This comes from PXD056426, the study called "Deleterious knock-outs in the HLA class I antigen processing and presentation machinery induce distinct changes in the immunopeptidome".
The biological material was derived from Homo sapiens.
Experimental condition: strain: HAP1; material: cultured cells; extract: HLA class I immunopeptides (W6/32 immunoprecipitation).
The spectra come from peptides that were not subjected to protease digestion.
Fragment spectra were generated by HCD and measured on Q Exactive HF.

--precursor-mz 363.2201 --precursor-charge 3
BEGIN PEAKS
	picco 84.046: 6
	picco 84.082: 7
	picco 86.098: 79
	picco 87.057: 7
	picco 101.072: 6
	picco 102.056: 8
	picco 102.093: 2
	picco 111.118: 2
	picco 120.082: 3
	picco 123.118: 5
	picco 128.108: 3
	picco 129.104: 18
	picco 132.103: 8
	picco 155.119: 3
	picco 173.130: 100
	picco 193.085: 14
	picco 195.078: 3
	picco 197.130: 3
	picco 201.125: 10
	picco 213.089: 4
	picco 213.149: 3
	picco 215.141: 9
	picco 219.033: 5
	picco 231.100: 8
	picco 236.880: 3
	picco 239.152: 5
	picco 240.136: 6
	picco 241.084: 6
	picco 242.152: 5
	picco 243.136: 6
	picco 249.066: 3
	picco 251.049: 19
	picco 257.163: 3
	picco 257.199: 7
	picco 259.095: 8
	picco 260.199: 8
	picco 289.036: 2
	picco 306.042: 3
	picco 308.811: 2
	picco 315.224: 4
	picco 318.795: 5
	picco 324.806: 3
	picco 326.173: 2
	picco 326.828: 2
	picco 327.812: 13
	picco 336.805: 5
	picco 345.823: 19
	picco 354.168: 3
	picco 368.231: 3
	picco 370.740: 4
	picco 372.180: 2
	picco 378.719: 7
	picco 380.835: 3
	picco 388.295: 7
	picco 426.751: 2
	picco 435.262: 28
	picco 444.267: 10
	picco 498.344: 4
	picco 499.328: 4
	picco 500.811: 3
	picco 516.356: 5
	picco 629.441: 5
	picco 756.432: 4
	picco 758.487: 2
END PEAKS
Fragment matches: E-H2O immonium at 84.046, K-NH3 immonium at 84.082, L/I immonium at 86.098, Q immonium at 101.072, E immonium at 102.056, y1+ at 132.103, a2+ at 173.130, b2+ at 201.125, internal LE-CO at 215.141, internal EE-CO at 231.100, internal EE-H2O at 241.084, internal IQ at 242.152, internal LE at 243.136, internal QK at 257.163, internal KK at 257.199, internal EE at 259.095, y2+ at 260.199, y5++ at 315.224, internal LEE-H2O at 354.168, y6-H2O++ at 370.740, internal LEE at 372.180, y3+ at 388.295, y7-H2O++ at 435.262, y7++ at 444.267, y4-H2O+ at 498.344, y4-NH3+ at 499.328, y8++ at 500.811, y4+ at 516.356, y5+ at 629.441, y6+ at 758.487
Likeliest peptide: SLEEIQKKL (very strong)
Mods: none
Bond coverage: 8 of 8
Measured neutral mass: 1086.638 Da
Stretches of unproven order: none